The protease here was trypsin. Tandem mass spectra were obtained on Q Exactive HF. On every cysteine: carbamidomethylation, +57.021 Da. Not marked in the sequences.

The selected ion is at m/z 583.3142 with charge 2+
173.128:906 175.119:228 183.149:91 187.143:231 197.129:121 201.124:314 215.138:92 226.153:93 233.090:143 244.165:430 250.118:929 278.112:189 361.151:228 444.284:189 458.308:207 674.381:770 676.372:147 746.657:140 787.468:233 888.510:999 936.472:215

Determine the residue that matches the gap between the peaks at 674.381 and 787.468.
The separation is 113.087, consistent with leucine or isoleucine (L/I) at residue mass 113.084.

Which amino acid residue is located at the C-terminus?
That is arginine (R).

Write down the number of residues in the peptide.
Its length is 10 residues.

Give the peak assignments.
- y1, 175.12
- y4, 458.31
- y6, 674.38
- y7, 787.47
- y8, 888.51
- b2, 278.11
- b3-H2O, 361.15
- a2, 250.12
- int(TI-CO), 187.14
- int(TI-H2O), 197.13
- int(TI), 215.14

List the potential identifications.
NYTITDVIAR, probability 99%